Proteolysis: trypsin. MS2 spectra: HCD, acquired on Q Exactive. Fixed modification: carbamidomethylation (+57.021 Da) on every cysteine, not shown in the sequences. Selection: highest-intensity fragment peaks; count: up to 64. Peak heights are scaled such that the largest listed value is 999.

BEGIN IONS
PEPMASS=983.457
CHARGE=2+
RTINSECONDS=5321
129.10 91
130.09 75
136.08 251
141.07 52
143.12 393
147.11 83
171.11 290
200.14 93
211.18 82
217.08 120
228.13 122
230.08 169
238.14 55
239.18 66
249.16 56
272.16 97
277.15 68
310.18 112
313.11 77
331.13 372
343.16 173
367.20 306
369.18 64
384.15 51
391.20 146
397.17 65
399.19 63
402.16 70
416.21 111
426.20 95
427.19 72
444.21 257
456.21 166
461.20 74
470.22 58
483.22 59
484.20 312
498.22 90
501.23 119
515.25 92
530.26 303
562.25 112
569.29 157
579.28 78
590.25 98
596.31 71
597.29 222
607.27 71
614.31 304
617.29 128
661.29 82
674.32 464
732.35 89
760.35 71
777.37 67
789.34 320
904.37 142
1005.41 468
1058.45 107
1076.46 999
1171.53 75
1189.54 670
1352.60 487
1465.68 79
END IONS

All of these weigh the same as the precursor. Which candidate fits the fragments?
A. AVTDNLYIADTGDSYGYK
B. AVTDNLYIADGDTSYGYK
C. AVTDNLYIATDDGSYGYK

The answer is C, AVTDNLYIATDDGSYGYK.

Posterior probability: 0.99
Peak labels: y10 = 1076.46, y11 = 1189.54, y12 = 1352.60, y9 = 1005.41, y6 = 674.32, a2 = 143.12, internal TDN = 331.13, y7 = 789.34, b5-NH3 = 484.20, y3 = 367.20, b6 = 614.31, y4 = 530.26, b2 = 171.11, internal TDNL = 444.21, imm(Y) = 136.08, b6-NH3 = 597.29, internal DNL = 343.16, internal DN = 230.08, internal NLY = 391.20, y8 = 904.37, y5 = 617.29, internal NL = 228.13, internal TD = 217.08, b5 = 501.23, y2 = 310.18, b3 = 272.16, internal NL-CO = 200.14, y1-H2O = 129.10, y1 = 147.11, y13 = 1465.68, internal TDN-H2O = 313.11, y11-H2O = 1171.53, y1-NH3 = 130.09, b7-NH3 = 760.35, b6-H2O = 596.31, internal LY = 277.15, b7 = 777.37, b4-H2O = 369.18, b5-H2O = 483.22, internal LY-CO = 249.16, internal YGY = 384.15